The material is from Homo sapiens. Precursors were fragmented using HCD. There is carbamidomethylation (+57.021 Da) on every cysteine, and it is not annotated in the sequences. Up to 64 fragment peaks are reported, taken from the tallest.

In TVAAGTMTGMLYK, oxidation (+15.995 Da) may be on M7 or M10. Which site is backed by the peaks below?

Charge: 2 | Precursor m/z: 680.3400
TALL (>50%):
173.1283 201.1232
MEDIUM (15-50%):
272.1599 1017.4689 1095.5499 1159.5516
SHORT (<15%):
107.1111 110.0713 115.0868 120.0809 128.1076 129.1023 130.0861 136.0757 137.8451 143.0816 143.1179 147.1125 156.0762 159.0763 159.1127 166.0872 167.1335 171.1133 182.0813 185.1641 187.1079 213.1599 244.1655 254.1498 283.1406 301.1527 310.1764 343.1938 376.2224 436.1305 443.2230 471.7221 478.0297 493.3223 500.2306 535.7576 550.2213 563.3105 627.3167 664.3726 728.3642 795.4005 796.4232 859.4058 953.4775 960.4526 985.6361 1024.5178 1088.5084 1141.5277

The modification is on M10: TVAAGTMTGM[+15.9949]LYK. The fragment evidence, y5 at 627.3167 and y6 at 728.3642, agrees with M10 but not with M7.

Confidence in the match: secure
Explained peaks:
* 173.1283 = a2
* 201.1232 = b2
* 272.1599 = b3
* 1159.5516 = y11
* 1095.5499 = y11-CH4SO
* 1017.4689 = y9
* 859.4058 = y7
* 129.1023 = y1-H2O
* 953.4775 = y9-CH4SO
* 1088.5084 = y10
* 1024.5178 = y10-CH4SO
* 136.0757 = imm(Y)
* 147.1125 = y1
* 728.3642 = y6
* 627.3167 = y5
* 960.4526 = y8
* 115.0868 = internal AA-CO
* 1141.5277 = y11-H2O
* 310.1764 = y2
* 130.0861 = y1-NH3
* 500.2306 = y9-H2O^2+
* 343.1938 = b4
* 471.7221 = y8-H2O^2+
* 301.1527 = internal AAGT
* 143.1179 = internal VA-CO
* 171.1133 = internal VA
* 143.0816 = internal AA
* 159.0763 = internal GT
* 254.1498 = b3-H2O
* 244.1655 = a3
* 535.7576 = y10-H2O^2+